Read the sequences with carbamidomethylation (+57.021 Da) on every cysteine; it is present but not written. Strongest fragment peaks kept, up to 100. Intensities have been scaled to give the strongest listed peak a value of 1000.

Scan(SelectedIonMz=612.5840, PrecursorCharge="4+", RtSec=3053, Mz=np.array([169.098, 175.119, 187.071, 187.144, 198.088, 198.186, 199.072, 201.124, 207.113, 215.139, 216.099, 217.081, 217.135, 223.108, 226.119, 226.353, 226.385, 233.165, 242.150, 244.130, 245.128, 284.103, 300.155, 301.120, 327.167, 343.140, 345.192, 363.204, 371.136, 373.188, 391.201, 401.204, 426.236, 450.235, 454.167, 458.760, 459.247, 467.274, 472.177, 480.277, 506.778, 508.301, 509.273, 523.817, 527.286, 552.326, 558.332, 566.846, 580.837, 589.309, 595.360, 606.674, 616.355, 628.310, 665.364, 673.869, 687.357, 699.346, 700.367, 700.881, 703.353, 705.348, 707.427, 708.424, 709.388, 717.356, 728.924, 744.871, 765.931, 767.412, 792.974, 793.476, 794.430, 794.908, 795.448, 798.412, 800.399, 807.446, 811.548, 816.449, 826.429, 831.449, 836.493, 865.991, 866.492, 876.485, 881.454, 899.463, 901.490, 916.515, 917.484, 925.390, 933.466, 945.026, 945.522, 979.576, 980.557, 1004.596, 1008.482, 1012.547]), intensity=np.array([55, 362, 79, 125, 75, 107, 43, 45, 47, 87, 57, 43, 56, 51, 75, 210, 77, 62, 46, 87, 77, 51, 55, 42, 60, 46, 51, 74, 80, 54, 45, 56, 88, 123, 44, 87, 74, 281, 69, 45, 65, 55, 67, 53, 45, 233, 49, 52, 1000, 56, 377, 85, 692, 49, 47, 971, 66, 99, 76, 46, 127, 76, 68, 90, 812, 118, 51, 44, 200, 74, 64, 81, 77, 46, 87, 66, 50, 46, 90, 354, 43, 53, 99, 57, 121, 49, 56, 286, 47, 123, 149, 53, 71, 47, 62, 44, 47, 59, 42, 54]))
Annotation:
175.119	y(1)
508.301	y(4)
836.493	y(7)
467.274	y(8)++
523.817	y(9)++
552.326	y(10)++
580.837	y(11)++
616.355	y(12)++
673.869	y(13)++
709.388	y(14)++
765.931	y(15)++
816.449	y(16)++
865.991	y(17)++
945.026	y(19)++
244.130	b(3)
391.201	b(4)
717.356	b(8)
917.484	b(10)
916.515	y(8)-NH3
458.760	y(8)-NH3++
665.364	y(13)-NH3++
700.881	y(14)-NH3++
807.446	y(16)-H2O++
226.119	b(3)-H2O
373.188	b(4)-H2O
628.310	b(7)-H2O
699.346	b(8)-H2O
798.412	b(9)-H2O
899.463	b(10)-H2O
1012.547	b(11)-H2O
363.204	a(4)
169.098	int. PA
187.071	int. AD
187.144	int. TL-CO
201.124	int. VT
215.139	int. TL
217.135	int. FP-CO
245.128	int. FP
300.155	int. LAD
327.167	int. PASA
401.204	int. TLAD
426.236	int. PASAV
527.286	int. PASAVT
945.522	y(19)++ isotope
Rank 1: VGSFPASAVTLADAGGLPATRPVHR
Assignment confidence: very strong, 99%
Mods: none
Matched intensity: 65%
Backbone bonds with an ion: 16 of 24
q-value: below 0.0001
Source protein: Non-receptor tyrosine-protein kinase TNK1 (TNK1, Q13470)
Residues: 432-456
Taxon: Homo sapiens

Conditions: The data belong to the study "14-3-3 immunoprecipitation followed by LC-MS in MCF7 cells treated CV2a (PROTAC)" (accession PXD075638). Sample origin: Homo sapiens. Pan-14-3-3 antibody immunoprecipitation from 1 mg lysate on protein A/G magnetic beads, on-bead trypsin digestion, C18 desalting; nanoLC C18 50 cm, 68 min gradient, Orbitrap Exploris 480, DDA HCD positive mode. Experimental condition: strain: MCF7; material: cells; extract: pan-14-3-3 immunoprecipitation. The protease used was trypsin. Instrument: Orbitrap Exploris 480 (fragmentation by HCD).